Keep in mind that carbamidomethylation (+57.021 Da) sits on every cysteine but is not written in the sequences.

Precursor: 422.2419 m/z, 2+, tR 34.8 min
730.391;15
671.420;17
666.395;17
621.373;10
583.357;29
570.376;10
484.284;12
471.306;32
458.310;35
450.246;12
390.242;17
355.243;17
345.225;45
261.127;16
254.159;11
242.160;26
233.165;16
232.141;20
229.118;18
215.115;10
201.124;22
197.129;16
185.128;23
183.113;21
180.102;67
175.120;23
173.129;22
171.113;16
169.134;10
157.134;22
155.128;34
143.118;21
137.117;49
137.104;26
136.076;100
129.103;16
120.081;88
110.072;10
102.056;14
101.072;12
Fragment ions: 102.06 (imm(E)); 137.12 (y1-H2O); 155.13 (y1); 197.13 (b2-CH4SO); 242.16 (y2); 261.13 (b2); 355.24 (y3); 390.24 (parent-CH4SO++); 484.28 (y4); 583.36 (y5); 666.40 (y6-CH4SO); 730.39 (y6)
Potential peptides:
1. LM(ox)VELSK(+8) (confidence 0.90)
Formula: C30[13C]6H66N6[15N]2O12S | Calculated monoisotopic mass: 842.4663 Da | Precursor mass error: +3.5 ppm | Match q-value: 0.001 | Source protein: T-complex protein 1 subunit epsilon (CCT5, P48643) | Residues the ladder does not order: none

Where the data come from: Digestion was done with trypsin. Fragmentation by HCD; spectra measured on Q Exactive.